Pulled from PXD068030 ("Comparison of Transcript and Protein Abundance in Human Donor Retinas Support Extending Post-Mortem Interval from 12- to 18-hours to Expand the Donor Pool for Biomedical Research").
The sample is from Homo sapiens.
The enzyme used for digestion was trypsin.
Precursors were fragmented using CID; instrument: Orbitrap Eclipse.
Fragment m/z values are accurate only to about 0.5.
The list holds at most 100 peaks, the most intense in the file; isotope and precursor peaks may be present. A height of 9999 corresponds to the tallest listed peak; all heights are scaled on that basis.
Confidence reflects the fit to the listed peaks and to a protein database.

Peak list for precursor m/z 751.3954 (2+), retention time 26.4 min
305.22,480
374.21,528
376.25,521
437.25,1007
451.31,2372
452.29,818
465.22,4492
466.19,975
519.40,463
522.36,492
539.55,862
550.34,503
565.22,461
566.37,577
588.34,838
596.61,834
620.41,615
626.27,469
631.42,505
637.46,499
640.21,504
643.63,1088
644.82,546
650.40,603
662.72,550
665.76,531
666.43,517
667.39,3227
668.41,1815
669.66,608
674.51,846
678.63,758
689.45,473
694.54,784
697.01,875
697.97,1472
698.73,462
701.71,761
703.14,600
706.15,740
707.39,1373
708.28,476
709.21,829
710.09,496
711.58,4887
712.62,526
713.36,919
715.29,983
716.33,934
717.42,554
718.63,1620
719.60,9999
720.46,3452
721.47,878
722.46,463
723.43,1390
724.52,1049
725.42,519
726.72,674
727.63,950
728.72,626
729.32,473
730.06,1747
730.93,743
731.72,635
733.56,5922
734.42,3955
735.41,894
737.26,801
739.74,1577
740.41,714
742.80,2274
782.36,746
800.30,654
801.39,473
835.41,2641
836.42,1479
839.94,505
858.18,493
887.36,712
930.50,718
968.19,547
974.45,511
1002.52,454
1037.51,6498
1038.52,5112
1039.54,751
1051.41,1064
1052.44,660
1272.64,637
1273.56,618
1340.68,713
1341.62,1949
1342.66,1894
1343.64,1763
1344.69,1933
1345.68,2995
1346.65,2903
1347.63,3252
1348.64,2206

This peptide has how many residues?
Length: 8 residues.

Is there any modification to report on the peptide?
Yes, a TMTpro tag on the N-terminus, carbamidomethylation on C1 and a TMTpro tag on K8.

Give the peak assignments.
y1 +K[+304.2071] = 451.31; y3 +SE = 667.39; y4 +D = 782.36; y7 +PGT = 1037.51; y7^2 = 519.40; b1 +[+304.2071]-C[+57.0215] = 465.22; b5 = 835.41; b7 +SE = 1051.41; y3-NH3 = 650.40; a1 = 437.25; y1+i = 452.29; b1+i = 466.19; y3+i = 668.41; b5+i = 836.42; y7+i = 1038.52; b7+i = 1052.44

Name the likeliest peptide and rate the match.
{"[+304.2071]-C[+57.0215]PGTDSEK[+304.2071]": "strong, 85%", "something else": "very weak, 15%"}

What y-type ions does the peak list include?
y1, y3, y4 and y7.